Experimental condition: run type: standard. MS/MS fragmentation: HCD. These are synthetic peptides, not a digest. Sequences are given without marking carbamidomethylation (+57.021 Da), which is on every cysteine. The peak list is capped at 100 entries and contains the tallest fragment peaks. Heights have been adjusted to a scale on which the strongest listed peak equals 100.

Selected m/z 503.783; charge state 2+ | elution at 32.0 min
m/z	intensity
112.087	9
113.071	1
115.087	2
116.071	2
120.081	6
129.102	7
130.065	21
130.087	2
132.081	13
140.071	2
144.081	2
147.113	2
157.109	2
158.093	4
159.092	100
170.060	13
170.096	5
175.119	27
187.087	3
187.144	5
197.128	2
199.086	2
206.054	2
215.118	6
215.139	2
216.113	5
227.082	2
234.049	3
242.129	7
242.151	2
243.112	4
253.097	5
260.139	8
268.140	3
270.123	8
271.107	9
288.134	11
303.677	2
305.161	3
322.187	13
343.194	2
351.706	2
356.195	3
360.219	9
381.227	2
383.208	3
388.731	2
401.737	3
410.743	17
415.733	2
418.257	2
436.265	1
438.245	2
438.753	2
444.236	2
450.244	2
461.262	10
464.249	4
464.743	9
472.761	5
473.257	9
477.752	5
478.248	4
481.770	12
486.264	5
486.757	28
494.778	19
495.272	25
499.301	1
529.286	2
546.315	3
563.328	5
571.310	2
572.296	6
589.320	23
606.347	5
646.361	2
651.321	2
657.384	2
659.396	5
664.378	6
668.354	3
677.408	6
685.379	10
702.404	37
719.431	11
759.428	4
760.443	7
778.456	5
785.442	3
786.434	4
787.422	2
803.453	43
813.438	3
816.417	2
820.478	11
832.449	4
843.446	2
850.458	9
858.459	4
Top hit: WTLQRFR
Match confidence: confident, 99%
Formula: C47H71N15O10; Calculated monoisotopic mass: 1005.5508 Da; Explained intensity: 59%; Measured neutral mass: 1005.551 Da; Order not shown by the fragments: Q4-R5
Marked peaks:
- 175.119: y1
- 322.187: y2
- 606.347: y4
- 303.677: y4^2
- 719.431: y5
- 360.219: y5^2
- 820.478: y6
- 410.743: y6^2
- 288.134: b2
- 685.379: b5
- 343.194: b5^2
- 832.449: b6
- 157.109: y1-18
- 158.093: y1-17
- 305.161: y2-17
- 461.262: y3-17
- 589.320: y4-17
- 702.404: y5-17
- 351.706: y5-17^2
- 803.453: y6-17
- 401.737: y6-18^2
- 270.123: b2-18
- 383.208: b3-18
- 668.354: b5-17
- 260.139: a2
- 657.384: a5
- 494.778: precursor-18^2
- 495.272: precursor-17^2
- 187.144: internal-TL-28
- 197.128: internal-TL-18
- 215.139: internal-TL
- 242.151: internal-LQ
- 499.301: internal-TLQR
- 112.087: imm(R-17)
- 120.081: imm(F)
- 159.092: imm(W)